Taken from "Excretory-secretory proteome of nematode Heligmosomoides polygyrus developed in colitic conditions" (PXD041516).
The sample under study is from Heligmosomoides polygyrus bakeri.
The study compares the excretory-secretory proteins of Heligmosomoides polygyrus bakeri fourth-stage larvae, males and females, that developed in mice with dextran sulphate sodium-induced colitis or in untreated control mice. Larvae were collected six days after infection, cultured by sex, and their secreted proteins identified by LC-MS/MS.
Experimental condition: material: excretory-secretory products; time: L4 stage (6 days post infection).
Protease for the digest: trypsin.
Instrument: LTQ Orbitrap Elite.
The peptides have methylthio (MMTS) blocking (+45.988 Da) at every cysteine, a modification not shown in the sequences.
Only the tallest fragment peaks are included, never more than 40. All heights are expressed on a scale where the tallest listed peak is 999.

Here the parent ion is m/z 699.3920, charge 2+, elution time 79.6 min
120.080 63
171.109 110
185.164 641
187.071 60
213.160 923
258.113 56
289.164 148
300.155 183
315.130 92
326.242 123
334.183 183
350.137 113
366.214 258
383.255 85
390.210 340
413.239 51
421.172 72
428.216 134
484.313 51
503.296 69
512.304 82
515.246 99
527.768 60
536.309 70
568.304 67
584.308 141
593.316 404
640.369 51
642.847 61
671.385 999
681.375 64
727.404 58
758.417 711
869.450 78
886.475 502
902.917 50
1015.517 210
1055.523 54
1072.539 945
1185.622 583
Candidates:
1. LVLGEQSPAITGGR, high, 99%
Modified residues: none; Formula: C60H104N18O20; Precursor error: +1.4 ppm; Share of listed intensity explained: 85%; Backbone bonds with an ion: 10 of 13; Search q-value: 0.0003; Species: Heligmosomoides polygyrus; Precursor neutral mass: 1396.769 Da; Order not shown by the fragments: P8-A9, G12-R14
Peaks accounted for: y_7+ at 671.385, y_11+ at 1072.539, b_2+ at 213.160, y_8+ at 758.417, a_2+ at 185.164, y_12+ at 1185.622, y_9+ at 886.475, y_12++ at 593.316, y_4+ at 390.210, y_10+ at 1015.517, internal-LGE at 300.155, y_3+ at 289.164, y_12-H2O++ at 584.308, internal-LGEQ at 428.216, b_3+ at 326.242, internal-GEQ at 315.130, b_5+ at 512.304, y_9-NH3+ at 869.450, y_5+ at 503.296, y_13++ at 642.847, internal-GE at 187.071, y_11-H2O++ at 527.768, b_7+ at 727.404, y_11-NH3+ at 1055.523, a_5+ at 484.313, b_6+ at 640.369